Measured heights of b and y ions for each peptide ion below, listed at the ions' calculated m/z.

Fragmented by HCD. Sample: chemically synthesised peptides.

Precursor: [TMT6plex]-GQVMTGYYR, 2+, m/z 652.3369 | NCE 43
175.1190 = 1000 y(1)
415.2502 = 950 b(2)
514.3187 = 870 b(3)
803.4283 = 490 b(6)
645.3591 = 370 b(4)
287.1917 = 330 b(1)
746.4068 = 210 b(5)
338.1823 = 140 y(2)
558.2671 = 140 y(4)
790.3552 = 130 y(6)
659.3148 = 100 y(5)
889.4236 = 80 y(7)
966.4916 = 70 b(7)
501.2456 = 60 y(3)
1017.4822 = 40 y(8)

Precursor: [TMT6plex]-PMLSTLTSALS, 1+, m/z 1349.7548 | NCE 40
458.2635 = 1000 b(2)
571.3475 = 570 b(3)
658.3796 = 450 b(4)
759.4272 = 280 b(5)
872.5113 = 120 b(6)
973.5590 = 100 b(7)
327.2230 = 80 b(1)

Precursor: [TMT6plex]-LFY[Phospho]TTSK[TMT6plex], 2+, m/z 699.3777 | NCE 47
343.2543 = 1000 b(1)
490.3227 = 490 b(2)
376.2757 = 350 y(1)
463.3078 = 310 y(2)
564.3555 = 200 y(3)
665.4031 = 160 y(4)
733.3524 = 120 b(3)
834.4000 = 30 b(4)
908.4328 = 20 y(5)
1055.5012 = 20 y(6)

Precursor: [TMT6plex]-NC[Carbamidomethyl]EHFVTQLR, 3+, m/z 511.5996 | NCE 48
633.2864 = 1000 b(3)
504.2438 = 943 b(2)
344.2131 = 829 b(1)
175.1190 = 628 y(1)
385.6763 = 400 b(4)²⁺
616.3777 = 371 y(5)
517.3093 = 343 y(4)
763.4461 = 229 y(6)
416.2616 = 114 y(3)
770.3453 = 114 b(4)
288.2030 = 86 y(2)
900.5050 = 29 y(7)

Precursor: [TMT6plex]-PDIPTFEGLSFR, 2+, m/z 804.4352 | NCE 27
442.2499 = 1000 b(2)
555.3340 = 380 b(3)
1166.6205 = 300 y(10)
1053.5364 = 250 y(9)
579.3250 = 220 y(5)
175.1190 = 110 y(1)
1029.5454 = 90 b(7)
1199.6510 = 40 b(9)
1086.5669 = 30 b(8)
322.1874 = 20 y(2)
409.2194 = 20 y(3)
753.4344 = 20 b(5)
900.5028 = 20 b(6)
1286.6830 = 20 b(10)
652.3867 = 10 b(4)
708.3675 = 10 y(6)
855.4359 = 10 y(7)

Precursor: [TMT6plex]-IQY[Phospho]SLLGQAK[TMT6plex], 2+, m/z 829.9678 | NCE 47
343.2543 = 1000 b(1)
471.3128 = 680 b(2)
376.2757 = 470 y(1)
447.3128 = 330 y(2)
632.3929 = 230 y(4)
801.3745 = 190 b(4)
714.3425 = 180 b(3)
745.4769 = 100 y(5)
914.4586 = 90 b(5)
575.3714 = 70 y(3)
1027.5427 = 30 b(6)
858.5610 = 20 y(6)
945.5930 = 20 y(7)
1084.5641 = 20 b(7)

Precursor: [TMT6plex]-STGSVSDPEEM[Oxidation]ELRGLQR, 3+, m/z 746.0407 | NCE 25
687.3457 = 1000 y(11)²⁺
863.4308 = 670 b(7)
1031.5016 = 60 b(17)²⁺
574.2980 = 50 y(9)²⁺
175.1190 = 40 y(1)
371.7378 = 30 y(6)²⁺
509.7768 = 30 y(8)²⁺
1089.5261 = 30 b(9)
473.2831 = 20 y(4)
661.3718 = 20 b(5)
882.4196 = 20 b(14)²⁺
960.4836 = 20 b(8)
1218.5687 = 20 b(10)
317.2022 = 10 b(1)
562.3034 = 10 b(4)
748.4039 = 10 b(6)
909.9362 = 10 y(16)²⁺
967.4724 = 10 b(16)²⁺

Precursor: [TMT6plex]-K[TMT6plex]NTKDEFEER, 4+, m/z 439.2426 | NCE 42
175.1190 = 1000 y(1)
304.1616 = 790 y(2)
433.2041 = 770 y(3)
401.7630 = 680 b(3)²⁺
580.2725 = 610 y(4)
523.3240 = 590 b(5)²⁺
351.2392 = 490 b(2)²⁺
465.8105 = 370 b(4)²⁺
709.3151 = 320 y(5)
349.2184 = 270 b(5)³⁺
824.3421 = 240 y(6)
294.2177 = 210 b(1)²⁺
587.8452 = 120 b(6)²⁺
355.1612 = 60 y(5)²⁺